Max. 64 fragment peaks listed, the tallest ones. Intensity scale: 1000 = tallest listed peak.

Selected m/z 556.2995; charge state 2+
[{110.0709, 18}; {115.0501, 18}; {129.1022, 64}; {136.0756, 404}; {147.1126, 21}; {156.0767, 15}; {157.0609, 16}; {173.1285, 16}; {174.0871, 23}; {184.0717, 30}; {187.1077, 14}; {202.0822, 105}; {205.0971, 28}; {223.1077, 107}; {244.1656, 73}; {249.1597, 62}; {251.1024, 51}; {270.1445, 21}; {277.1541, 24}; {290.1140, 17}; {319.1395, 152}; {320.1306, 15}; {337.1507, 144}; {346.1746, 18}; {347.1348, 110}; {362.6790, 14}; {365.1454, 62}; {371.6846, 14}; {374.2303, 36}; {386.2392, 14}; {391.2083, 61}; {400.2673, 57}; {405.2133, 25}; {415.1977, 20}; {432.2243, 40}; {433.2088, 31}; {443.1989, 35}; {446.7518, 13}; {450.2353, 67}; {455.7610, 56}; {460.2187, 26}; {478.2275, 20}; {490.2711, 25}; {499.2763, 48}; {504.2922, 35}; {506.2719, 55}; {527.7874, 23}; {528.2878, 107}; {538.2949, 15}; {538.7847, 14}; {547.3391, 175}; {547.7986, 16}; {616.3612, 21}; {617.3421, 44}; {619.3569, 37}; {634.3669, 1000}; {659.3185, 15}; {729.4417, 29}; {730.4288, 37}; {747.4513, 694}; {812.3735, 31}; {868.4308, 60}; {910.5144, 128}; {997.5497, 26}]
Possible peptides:
  GGSYLSFRPK | 99%
Monoisotopic mass: 1110.5822 Da
Mass error: +2.0 ppm
Bond coverage: 9 of 9
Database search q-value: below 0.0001
From protein: Serine/threonine protein kinase (Amuc_0078, B2ULD4)
Location: 827-836
Fragment ions: y1 at 147.1126, y2 at 244.1656, y3 at 400.2673, y4 at 547.3391, y5 at 634.3669, y6 at 747.4513, y6 2+ at 374.2303, y7 at 910.5144, y7 2+ at 455.7610, y8 at 997.5497, y8 2+ at 499.2763, y9 2+ at 527.7874, b2 at 115.0501, b3 at 202.0822, b4 at 365.1454, b5 at 478.2275, b8 at 868.4308, y1-H2O at 129.1022, y5-H2O at 616.3612, y5-NH3 at 617.3421, y6-H2O at 729.4417, y6-NH3 at 730.4288, y7-H2O 2+ at 446.7518, y8-H2O 2+ at 490.2711, b3-H2O at 184.0717, b4-H2O at 347.1348, b5-H2O at 460.2187, a3 at 174.0871, a4 at 337.1507, a5 at 450.2353, int(SY-CO) at 223.1077, int(YL-CO) at 249.1597, int(SY) at 251.1024, int(YL) at 277.1541, int(SFR) at 391.2083, int(LSFR) at 504.2922, Y immonium at 136.0756

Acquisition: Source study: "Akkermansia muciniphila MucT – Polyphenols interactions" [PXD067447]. The biological source of the sample is Akkermansia muciniphila ATCC BAA-835. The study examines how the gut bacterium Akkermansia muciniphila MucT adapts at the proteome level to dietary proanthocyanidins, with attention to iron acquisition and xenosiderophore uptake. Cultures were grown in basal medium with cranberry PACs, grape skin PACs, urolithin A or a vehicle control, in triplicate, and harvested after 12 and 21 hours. Cleavage enzyme: trypsin. MS/MS on Orbitrap Exploris 480, fragmentation by HCD.